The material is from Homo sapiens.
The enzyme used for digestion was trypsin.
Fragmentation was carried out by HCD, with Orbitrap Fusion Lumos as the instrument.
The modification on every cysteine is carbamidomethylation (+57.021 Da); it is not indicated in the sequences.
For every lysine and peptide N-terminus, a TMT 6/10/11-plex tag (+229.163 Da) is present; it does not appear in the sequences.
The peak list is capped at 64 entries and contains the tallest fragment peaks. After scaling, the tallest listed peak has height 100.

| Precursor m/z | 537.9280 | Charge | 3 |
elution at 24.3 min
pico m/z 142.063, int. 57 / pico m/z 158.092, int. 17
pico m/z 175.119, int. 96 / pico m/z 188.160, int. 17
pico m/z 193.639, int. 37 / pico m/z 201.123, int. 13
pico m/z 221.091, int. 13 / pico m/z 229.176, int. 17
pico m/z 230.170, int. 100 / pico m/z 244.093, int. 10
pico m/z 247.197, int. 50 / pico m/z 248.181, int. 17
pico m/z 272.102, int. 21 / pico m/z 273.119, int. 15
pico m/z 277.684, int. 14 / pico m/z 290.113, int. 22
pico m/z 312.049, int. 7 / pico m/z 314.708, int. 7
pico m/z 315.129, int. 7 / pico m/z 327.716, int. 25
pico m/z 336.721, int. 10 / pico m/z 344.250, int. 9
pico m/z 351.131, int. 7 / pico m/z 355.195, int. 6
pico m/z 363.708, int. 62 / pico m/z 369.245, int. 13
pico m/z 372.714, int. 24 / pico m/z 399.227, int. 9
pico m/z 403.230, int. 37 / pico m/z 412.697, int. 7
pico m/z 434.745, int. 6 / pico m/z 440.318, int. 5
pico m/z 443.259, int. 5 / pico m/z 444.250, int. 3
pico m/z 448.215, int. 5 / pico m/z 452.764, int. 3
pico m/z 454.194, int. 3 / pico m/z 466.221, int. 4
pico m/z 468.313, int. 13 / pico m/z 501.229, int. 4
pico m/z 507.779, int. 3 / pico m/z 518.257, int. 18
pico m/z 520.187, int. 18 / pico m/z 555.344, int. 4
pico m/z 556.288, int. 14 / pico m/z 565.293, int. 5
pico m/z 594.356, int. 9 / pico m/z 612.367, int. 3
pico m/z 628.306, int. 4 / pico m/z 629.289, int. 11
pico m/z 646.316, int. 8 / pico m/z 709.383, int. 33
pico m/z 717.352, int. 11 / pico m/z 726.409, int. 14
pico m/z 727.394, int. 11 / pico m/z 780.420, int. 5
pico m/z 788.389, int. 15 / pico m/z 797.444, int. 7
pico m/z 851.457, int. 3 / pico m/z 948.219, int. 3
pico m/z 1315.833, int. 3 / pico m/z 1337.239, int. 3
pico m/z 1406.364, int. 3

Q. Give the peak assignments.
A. y(1) 175.12, y(3) 403.23, y(4) 518.26, y(5) 646.32, y(6) 717.35, y(7) 788.39, b(1)²⁺ 193.64, b(5)²⁺ 412.70, b(6)²⁺ 448.22, y(1)-NH3 158.09, y(2)-NH3 273.12, y(4)-NH3 501.23, y(5)-H2O 628.31, y(5)-NH3 629.29, b(2)-NH3 468.31, b(3)-H3PO4²⁺ 277.68, b(5)-H3PO4 726.41, b(5)-H3PO4²⁺ 363.71, b(6)-H3PO4 797.44, b(6)-H3PO4²⁺ 399.23, b(7)-H3PO4²⁺ 434.75, b(9)-H3PO4²⁺ 556.29, internal-QD 244.09, internal-AQD 315.13, intact tag 230.17

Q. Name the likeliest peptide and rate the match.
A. RVS[Phospho]GDAAQDLDR
Confidence: 99%
Competing matches: none in contention

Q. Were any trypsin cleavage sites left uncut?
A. Count: 1. Location: after R1.

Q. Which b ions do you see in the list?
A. b1, b5 and b6.

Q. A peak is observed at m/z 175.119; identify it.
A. The annotation at m/z 175.119 is y(1), which stands for the last residue (R), charge 1+.

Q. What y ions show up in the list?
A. y1, y3, y4, y5, y6 and y7.